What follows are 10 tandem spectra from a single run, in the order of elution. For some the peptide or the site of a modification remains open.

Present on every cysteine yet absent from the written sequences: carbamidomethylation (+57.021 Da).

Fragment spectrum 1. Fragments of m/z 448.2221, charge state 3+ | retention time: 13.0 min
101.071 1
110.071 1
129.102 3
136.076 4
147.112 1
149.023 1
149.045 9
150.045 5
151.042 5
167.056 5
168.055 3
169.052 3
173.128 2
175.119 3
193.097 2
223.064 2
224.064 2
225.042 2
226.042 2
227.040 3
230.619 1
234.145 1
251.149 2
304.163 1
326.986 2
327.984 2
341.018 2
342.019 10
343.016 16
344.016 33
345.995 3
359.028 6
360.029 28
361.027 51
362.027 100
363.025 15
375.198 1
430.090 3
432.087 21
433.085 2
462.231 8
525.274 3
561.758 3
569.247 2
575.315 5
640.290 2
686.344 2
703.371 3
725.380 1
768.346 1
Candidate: IHGCTAQLSAER
Certainty: probable, 90%
Modified residues: only the fixed ones; Precursor error: -1.1 ppm; Intensity explained: 8%; Bonds covered: 8 of 11; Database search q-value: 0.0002; Protein: OsmC/Ohr family protein (VC_A0838, Q9KLA8)
Annotation: [(101.071, "Imm-Q"), (110.071, "Imm-H"), (175.119, "y1+"), (251.149, "b2+"), (304.163, "y2+"), (375.198, "y3+"), (462.231, "y4+"), (569.247, "b5+"), (575.315, "y5+"), (640.290, "b6+"), (686.344, "y6-NH3+"), (703.371, "y6+"), (768.346, "b7+")]

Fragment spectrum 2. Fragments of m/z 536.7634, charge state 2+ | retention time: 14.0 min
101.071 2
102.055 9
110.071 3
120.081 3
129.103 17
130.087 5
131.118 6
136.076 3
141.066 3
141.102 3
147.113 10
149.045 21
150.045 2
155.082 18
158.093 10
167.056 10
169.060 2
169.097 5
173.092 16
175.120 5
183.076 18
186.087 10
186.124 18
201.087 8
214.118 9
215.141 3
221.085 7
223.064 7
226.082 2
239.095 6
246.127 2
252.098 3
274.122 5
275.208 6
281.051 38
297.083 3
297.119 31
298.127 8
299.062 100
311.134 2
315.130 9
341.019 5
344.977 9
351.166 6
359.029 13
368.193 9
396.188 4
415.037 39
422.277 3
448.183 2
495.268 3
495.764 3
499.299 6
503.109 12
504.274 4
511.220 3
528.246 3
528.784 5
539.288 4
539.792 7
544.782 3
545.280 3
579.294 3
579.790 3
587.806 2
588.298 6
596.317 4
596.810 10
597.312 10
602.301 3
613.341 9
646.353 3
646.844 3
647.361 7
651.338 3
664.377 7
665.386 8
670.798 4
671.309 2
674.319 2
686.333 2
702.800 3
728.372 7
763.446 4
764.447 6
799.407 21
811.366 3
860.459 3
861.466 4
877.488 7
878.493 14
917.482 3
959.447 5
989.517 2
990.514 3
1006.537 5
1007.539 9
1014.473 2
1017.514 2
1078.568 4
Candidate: LCADNPNLR
Certainty: probable, 90%
Modified residues: only the fixed ones; Precursor error: -0.8 ppm; Intensity explained: 10%; Bonds covered: 6 of 8; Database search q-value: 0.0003; Protein: Lipoprotein (VC_1997, Q9KQK1)
Annotation: [(158.093, "y1-NH3+"), (175.120, "y1+"), (246.127, "a2+"), (274.122, "b2+"), (499.299, "y4+"), (528.246, "precursor-NH3++"), (596.317, "y5-NH3+"), (613.341, "y5+"), (728.372, "y6+"), (799.407, "y7+"), (959.447, "y8+")]
Probable co-eluting peptide: EANVNAENVQNFKK (3+, m/z 535.61): y1+ 147.113, b2+ 201.087, y2+ 275.208, b3+ 315.130, y3+ 422.277, y5+ 664.377, y6+ 763.446, y7+ 877.488, y8+ 1006.537

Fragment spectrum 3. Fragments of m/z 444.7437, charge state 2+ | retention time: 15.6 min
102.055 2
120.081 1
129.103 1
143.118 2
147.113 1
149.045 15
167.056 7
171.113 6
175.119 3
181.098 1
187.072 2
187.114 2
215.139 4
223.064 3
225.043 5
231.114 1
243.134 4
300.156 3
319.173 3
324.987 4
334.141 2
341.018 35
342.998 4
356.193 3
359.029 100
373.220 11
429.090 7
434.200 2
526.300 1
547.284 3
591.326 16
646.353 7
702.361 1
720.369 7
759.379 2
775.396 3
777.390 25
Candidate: IEVLDGSR
Certainty: probable, 90%
Modified residues: none; Precursor error: +1.8 ppm; Intensity explained: 11%; Bonds covered: 6 of 7; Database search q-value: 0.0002; Protein: ParB family protein (VC_A1114, Q9KKJ3)
Annotation: [(102.055, "Imm-E"), (175.119, "y1+"), (215.139, "a2+"), (243.134, "b2+"), (319.173, "y3+"), (434.200, "y4+"), (547.284, "y5+"), (646.353, "y6+"), (775.396, "y7+")]

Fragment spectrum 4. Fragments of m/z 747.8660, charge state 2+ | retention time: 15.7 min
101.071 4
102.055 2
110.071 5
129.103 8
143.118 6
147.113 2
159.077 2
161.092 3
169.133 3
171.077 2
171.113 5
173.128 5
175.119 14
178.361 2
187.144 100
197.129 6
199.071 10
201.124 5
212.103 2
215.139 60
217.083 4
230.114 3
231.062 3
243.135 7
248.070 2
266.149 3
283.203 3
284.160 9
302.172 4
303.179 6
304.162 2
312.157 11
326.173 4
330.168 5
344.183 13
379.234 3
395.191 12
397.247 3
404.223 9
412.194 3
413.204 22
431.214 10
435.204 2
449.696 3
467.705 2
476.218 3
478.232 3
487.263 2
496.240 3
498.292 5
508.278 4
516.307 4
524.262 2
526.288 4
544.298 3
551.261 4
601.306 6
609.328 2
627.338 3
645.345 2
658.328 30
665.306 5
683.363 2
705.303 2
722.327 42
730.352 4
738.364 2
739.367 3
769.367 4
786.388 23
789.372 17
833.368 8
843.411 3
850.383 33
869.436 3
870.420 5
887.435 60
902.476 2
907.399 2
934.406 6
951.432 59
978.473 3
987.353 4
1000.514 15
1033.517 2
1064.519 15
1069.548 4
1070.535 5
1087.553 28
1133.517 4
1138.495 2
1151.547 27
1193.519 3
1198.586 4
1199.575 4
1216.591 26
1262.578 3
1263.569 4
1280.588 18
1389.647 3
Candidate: TLESLTQGNM[+15.9949]TQR
Certainty: confident, 99%
Modified residues: oxidation on M10; Precursor error: +2.0 ppm; Intensity explained: 80%; Bonds covered: 11 of 12; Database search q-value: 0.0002; Protein: Methyl-accepting chemotaxis protein (VC_1898, Q9KQV0)
Annotation: [(101.071, "Imm-Q"), (102.055, "Imm-E"), (173.128, "internal-SL-CO"), (175.119, "y1+"), (187.144, "a2+"), (197.129, "b2-H2O+"), (199.071, "internal-ES-H2O"), (201.124, "internal-SL"), (212.103, "internal-TQ-H2O"), (215.139, "b2+"), (217.083, "internal-ES"), (230.114, "internal-TQ"), (243.135, "internal-LE"), (284.160, "internal-SLT-H2O"), (302.172, "internal-SLT"), (303.179, "y2+"), (312.157, "internal-LES-H2O"), (326.173, "b3-H2O+"), (330.168, "internal-LES"), (344.183, "b3+"), (404.223, "y3+"), (413.204, "b4-H2O+"), (431.214, "b4+"), (467.705, "y8-NH3++"), (476.218, "y8++"), (487.263, "y4-CH4SO+"), (516.307, "a5+"), (526.288, "b5-H2O+"), (544.298, "b5+"), (551.261, "y4+"), (601.306, "y5-CH4SO+"), (627.338, "b6-H2O+"), (645.345, "b6+"), (658.328, "y6-CH4SO+"), (665.306, "y5+"), (705.303, "y6-NH3+"), (722.327, "y6+"), (786.388, "y7-CH4SO+"), (850.383, "y7+"), (887.435, "y8-CH4SO+"), (934.406, "y8-NH3+"), (951.432, "y8+"), (1000.514, "y9-CH4SO+"), (1064.519, "y9+"), (1087.553, "y10-CH4SO+"), (1151.547, "y10+"), (1216.591, "y11-CH4SO+"), (1262.578, "y11-H2O+"), (1263.569, "y11-NH3+"), (1280.588, "y11+")]

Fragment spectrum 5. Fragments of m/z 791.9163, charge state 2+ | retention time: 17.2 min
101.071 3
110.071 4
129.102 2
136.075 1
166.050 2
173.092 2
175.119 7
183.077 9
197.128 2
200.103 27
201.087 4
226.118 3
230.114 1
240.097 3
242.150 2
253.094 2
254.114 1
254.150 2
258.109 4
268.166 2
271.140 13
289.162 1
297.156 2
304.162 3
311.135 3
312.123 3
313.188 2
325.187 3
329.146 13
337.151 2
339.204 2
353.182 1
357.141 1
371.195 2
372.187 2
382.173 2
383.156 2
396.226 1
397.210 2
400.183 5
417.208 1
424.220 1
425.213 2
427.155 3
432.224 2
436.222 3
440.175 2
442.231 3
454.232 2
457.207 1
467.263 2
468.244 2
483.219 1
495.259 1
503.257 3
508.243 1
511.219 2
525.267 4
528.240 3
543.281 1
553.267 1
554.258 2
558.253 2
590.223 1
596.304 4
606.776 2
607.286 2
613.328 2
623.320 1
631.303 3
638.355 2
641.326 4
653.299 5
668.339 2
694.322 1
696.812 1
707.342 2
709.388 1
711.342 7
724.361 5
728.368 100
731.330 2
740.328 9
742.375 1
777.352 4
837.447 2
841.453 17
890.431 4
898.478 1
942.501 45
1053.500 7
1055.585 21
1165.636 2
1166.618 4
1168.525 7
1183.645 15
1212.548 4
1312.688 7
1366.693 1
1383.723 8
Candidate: AQAEQLTIPQAQER
Certainty: confident, 99%
Modified residues: none; Precursor error: +4.4 ppm; Intensity explained: 75%; Bonds covered: 11 of 13; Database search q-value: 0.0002; Protein: P-type Zn(2+) transporter (VC_1033, Q9KT72)
Annotation: [(101.071, "Imm-Q"), (173.092, "internal-AE-CO"), (175.119, "y1+"), (183.077, "b2-NH3+"), (200.103, "b2+"), (201.087, "internal-AE"), (226.118, "internal-PQ"), (230.114, "internal-EQ-CO"), (240.097, "internal-EQ-H2O"), (242.150, "internal-QL"), (254.114, "b3-NH3+"), (258.109, "internal-EQ"), (271.140, "b3+"), (297.156, "internal-PQA"), (304.162, "y2+"), (311.135, "internal-QAE-H2O"), (329.146, "internal-QAE"), (339.204, "internal-IPQ"), (353.182, "internal-EQL-H2O"), (371.195, "internal-EQL"), (372.187, "a4+"), (382.173, "b4-H2O+"), (383.156, "b4-NH3+"), (400.183, "b4+"), (425.213, "internal-PQAQ"), (432.224, "y3+"), (442.231, "internal-AEQL"), (457.207, "internal-QAEQ"), (503.257, "y4+"), (511.219, "b5-NH3+"), (528.240, "b5+"), (554.258, "internal-PQAQE"), (613.328, "a6+"), (623.320, "b6-H2O+"), (641.326, "b6+"), (711.342, "y6-NH3+"), (724.361, "b7-H2O+"), (728.368, "y6+"), (742.375, "b7+"), (837.447, "b8-H2O+"), (841.453, "y7+"), (942.501, "y8+"), (1055.585, "y9+"), (1165.636, "y10-H2O+"), (1166.618, "y10-NH3+"), (1183.645, "y10+"), (1312.688, "y11+"), (1366.693, "y12-NH3+"), (1383.723, "y12+")]

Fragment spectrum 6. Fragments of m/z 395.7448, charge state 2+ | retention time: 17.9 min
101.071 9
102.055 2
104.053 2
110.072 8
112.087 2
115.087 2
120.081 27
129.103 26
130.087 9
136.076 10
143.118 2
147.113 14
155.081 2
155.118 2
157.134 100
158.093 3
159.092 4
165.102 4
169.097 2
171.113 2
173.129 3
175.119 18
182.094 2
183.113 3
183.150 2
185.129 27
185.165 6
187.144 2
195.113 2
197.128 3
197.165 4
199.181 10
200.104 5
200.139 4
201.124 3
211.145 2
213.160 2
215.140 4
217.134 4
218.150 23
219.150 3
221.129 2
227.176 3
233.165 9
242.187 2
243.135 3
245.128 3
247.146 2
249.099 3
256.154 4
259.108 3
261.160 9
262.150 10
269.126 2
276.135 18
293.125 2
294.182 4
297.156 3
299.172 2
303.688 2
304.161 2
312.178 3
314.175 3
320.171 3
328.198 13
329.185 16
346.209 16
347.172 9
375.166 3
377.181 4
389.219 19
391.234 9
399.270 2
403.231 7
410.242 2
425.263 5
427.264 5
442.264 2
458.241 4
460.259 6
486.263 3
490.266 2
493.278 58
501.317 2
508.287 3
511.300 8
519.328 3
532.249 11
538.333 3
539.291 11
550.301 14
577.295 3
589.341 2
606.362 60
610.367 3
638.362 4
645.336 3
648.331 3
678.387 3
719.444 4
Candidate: ALIFQAK
Certainty: confident, 99%
Modified residues: none; Precursor error: +0.2 ppm; Intensity explained: 64%; Bonds covered: 6 of 6; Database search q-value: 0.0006; Protein: SecA-related protein (VC_A0628, Q9KLW3)
Annotation: [(101.071, "Imm-Q"), (120.081, "Imm-F"), (129.103, "y1-H2O+"), (130.087, "y1-NH3+"), (147.113, "y1+"), (157.134, "a2+"), (185.129, "b2+"), (199.181, "internal-LI-CO"), (200.104, "internal-QA"), (200.139, "y2-H2O+"), (201.124, "y2-NH3+"), (218.150, "y2+"), (227.176, "internal-LI"), (233.165, "internal-IF-CO"), (261.160, "internal-IF"), (276.135, "internal-FQ"), (303.688, "y5++"), (328.198, "y3-H2O+"), (329.185, "y3-NH3+"), (346.209, "y3+"), (347.172, "internal-FQA"), (389.219, "internal-IFQ"), (460.259, "internal-IFQA"), (493.278, "y4+"), (589.341, "y5-NH3+"), (606.362, "y5+"), (719.444, "y6+")]
Probable co-eluting peptide: KGQLLASLDSR (3+, m/z 396.56): y1+ 175.119, y2+ 262.150, y3+ 377.181, b4+ 427.264, y4+ 490.266, y5+ 577.295, y6+ 648.331

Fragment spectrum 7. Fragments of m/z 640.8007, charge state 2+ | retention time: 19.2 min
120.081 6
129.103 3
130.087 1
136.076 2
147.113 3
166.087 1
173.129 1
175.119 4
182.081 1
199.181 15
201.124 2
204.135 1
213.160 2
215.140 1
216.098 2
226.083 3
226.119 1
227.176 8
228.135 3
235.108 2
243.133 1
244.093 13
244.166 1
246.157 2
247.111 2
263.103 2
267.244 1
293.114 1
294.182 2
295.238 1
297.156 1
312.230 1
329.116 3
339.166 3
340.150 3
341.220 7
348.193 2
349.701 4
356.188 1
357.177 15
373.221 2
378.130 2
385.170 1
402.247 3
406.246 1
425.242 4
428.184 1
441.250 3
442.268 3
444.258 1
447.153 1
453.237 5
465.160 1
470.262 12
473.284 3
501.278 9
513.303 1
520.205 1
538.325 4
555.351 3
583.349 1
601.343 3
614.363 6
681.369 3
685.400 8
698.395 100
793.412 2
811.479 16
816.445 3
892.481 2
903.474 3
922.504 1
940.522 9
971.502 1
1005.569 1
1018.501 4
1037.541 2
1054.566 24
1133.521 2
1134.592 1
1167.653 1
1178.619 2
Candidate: FDDSMALGAPTR
Certainty: confident, 99%
Modified residues: none; Precursor error: +0.1 ppm; Intensity explained: 15%; Bonds covered: 10 of 11; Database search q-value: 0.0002; Protein: Phosphatidylserine decarboxylase proenzyme (psd, Q9KV19)
Annotation: [(120.081, "Imm-F"), (175.119, "y1+"), (235.108, "a2+"), (263.103, "b2+"), (373.221, "y3+"), (378.130, "b3+"), (444.258, "y4+"), (447.153, "b4-H2O+"), (465.160, "b4+"), (501.278, "y5+"), (614.363, "y6+"), (685.400, "y7+"), (816.445, "y8+"), (903.474, "y9+"), (1018.501, "y10+"), (1133.521, "y11+")]
Probable co-eluting peptide: LLNELPQAGVAR (2+, m/z 640.87): b2+ 227.176, y2+ 246.157, b3+ 341.220, y4+ 402.247, b4+ 470.262, y5+ 473.284, b5+ 583.349, y6+ 601.343, y7+ 698.395, y8+ 811.479, y9+ 940.522, y10+ 1054.566, y11+ 1167.653

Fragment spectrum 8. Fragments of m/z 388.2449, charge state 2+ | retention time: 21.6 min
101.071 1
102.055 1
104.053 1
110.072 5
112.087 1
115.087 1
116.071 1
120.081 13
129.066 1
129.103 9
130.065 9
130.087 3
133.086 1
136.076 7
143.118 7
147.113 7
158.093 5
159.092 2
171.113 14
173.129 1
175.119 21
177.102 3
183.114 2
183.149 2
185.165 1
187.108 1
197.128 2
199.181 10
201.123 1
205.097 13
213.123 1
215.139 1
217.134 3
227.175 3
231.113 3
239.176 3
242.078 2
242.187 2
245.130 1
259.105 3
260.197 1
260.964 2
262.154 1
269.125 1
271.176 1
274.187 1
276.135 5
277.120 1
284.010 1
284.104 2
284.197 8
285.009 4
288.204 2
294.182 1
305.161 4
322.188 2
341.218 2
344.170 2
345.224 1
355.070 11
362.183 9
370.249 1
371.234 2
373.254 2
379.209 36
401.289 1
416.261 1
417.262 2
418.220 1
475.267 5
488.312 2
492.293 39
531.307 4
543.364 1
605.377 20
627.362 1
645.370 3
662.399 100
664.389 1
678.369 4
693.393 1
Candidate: LGLLGFR
Certainty: likely, 70%
Alternative assignments: IGLIGFR (unlikely, 25%)
Annotation for the first candidate: [(112.087, "Imm-R-NH3"), (120.081, "Imm-F"), (143.118, "a2+"), (158.093, "y1-NH3+"), (171.113, "b2+"), (175.119, "y1+"), (177.102, "internal-GF-CO"), (199.181, "internal-LL-CO"), (205.097, "internal-GF"), (227.175, "internal-LL"), (284.197, "b3+"), (305.161, "y2-NH3+"), (322.188, "y2+"), (341.218, "internal-GLLG"), (362.183, "y3-NH3+"), (379.209, "y3+"), (475.267, "y4-NH3+"), (492.293, "y4+"), (605.377, "y5+"), (645.370, "y6-NH3+"), (662.399, "y6+")]

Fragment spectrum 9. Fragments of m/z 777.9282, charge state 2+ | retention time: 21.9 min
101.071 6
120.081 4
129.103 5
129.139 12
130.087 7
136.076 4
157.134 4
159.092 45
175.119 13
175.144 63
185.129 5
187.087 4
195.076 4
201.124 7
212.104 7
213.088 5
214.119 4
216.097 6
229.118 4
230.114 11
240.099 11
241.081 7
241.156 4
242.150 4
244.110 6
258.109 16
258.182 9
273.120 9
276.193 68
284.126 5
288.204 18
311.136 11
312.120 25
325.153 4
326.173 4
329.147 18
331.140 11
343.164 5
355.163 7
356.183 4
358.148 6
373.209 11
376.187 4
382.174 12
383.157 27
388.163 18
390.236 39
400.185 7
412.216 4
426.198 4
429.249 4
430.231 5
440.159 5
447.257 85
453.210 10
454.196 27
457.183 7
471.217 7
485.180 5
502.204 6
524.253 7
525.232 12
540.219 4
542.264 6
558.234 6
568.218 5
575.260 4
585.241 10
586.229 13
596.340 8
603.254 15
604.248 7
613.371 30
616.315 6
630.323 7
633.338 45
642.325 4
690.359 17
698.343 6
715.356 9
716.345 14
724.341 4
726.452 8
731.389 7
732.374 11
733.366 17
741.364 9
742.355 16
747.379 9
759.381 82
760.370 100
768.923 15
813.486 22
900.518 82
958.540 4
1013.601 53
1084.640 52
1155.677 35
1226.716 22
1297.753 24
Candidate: QEAAAAISSLPVELR
Certainty: confident, 99%
Modified residues: none; Precursor error: +0.3 ppm; Intensity explained: 39%; Bonds covered: 11 of 14; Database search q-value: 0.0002; Protein: DamX-related protein (VC_A0573, Q9KM16)
Annotation: [(101.071, "a1+"), (175.119, "y1+"), (214.119, "internal-AAA"), (230.114, "a2+"), (240.099, "b2-H2O+"), (241.081, "b2-NH3+"), (258.109, "b2+"), (288.204, "y2+"), (311.136, "b3-H2O+"), (312.120, "b3-NH3+"), (326.173, "internal-PVE"), (329.147, "b3+"), (343.164, "internal-EAAA"), (382.174, "b4-H2O+"), (383.157, "b4-NH3+"), (400.185, "b4+"), (453.210, "b5-H2O+"), (454.196, "b5-NH3+"), (471.217, "b5+"), (524.253, "b6-H2O+"), (525.232, "b6-NH3+"), (542.264, "b6+"), (596.340, "y5-NH3+"), (613.371, "y5+"), (726.452, "y6+"), (768.923, "precursor-H2O++"), (813.486, "y7+"), (900.518, "y8+"), (1013.601, "y9+"), (1084.640, "y10+"), (1155.677, "y11+"), (1226.716, "y12+"), (1297.753, "y13+")]

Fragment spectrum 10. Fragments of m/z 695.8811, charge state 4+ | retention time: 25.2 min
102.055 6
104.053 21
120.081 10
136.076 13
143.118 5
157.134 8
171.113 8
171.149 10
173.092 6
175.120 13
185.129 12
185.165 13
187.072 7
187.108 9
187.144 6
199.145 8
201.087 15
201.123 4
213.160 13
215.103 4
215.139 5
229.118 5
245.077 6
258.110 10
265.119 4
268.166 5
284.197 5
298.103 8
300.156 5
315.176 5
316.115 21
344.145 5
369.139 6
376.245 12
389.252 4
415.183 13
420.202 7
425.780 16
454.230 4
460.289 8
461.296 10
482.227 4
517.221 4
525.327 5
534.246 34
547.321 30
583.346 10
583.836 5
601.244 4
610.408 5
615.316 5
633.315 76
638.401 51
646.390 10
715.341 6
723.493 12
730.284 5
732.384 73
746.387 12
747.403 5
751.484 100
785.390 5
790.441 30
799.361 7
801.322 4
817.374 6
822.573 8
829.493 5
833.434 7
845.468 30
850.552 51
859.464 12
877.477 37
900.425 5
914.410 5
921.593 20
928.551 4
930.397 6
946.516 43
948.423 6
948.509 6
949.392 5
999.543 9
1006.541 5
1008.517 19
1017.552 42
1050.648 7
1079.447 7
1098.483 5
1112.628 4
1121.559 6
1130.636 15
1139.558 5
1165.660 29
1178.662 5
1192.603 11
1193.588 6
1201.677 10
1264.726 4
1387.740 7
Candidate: ASRPLLIVAEDVEGEALATLVVNNMR
Certainty: confident, 99%
Modified residues: none; Precursor error: +1.8 ppm; Intensity explained: 69%; Bonds covered: 18 of 25; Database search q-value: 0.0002; Protein: Chaperonin GroEL 1 (groEL1, Q9KNR7)
Annotation: [(102.055, "Imm-E"), (104.053, "Imm-M"), (143.118, "internal-VA-CO"), (171.113, "internal-VA"), (171.149, "internal-VV-CO"), (173.092, "internal-AT"), (175.120, "y1+"), (185.165, "internal-IV-CO"), (187.072, "internal-EG"), (187.108, "internal-DV-CO"), (187.144, "internal-TL-CO"), (199.145, "internal-VV"), (201.087, "internal-AE"), (201.123, "internal-VE-CO"), (213.160, "internal-IV"), (215.103, "internal-DV"), (215.139, "internal-TL"), (229.118, "internal-VE"), (245.077, "internal-ED"), (258.110, "internal-GEA"), (284.197, "internal-IVA"), (298.103, "internal-AED-H2O"), (300.156, "internal-VAE"), (315.176, "b3+"), (316.115, "internal-AED"), (344.145, "internal-EDV"), (376.245, "b7++"), (415.183, "internal-VAED"), (420.202, "y3+"), (425.780, "b8++"), (461.296, "b9++"), (517.221, "y4-NH3+"), (534.246, "y4+"), (610.408, "a6+"), (633.315, "y5+"), (638.401, "b6+"), (723.493, "a7+"), (732.384, "y6+"), (751.484, "b7+"), (845.468, "y7+"), (850.552, "b8+"), (921.593, "b9+"), (946.516, "y8+"), (999.543, "y9-H2O+"), (1017.552, "y9+"), (1112.628, "y10-H2O+"), (1130.636, "y10+"), (1165.660, "b11+"), (1201.677, "y11+"), (1264.726, "b12+"), (1387.740, "y13+")]
Probable co-eluting peptide: IAAEMVDSMMMSGSVSAITR (3+, m/z 696.32): b2+ 185.129, y3+ 389.252, y4+ 460.289, y5+ 547.321, b6+ 615.316, y6+ 646.390, y8+ 790.441, b8+ 817.374, y9+ 877.477, b9+ 948.423, y10+ 1008.517, y11+ 1139.558

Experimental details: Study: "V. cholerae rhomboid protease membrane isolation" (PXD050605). The material is from Vibrio cholerae O1 biovar El Tor str. N16961. Digest: trypsin. Instrument used: Orbitrap Fusion Lumos.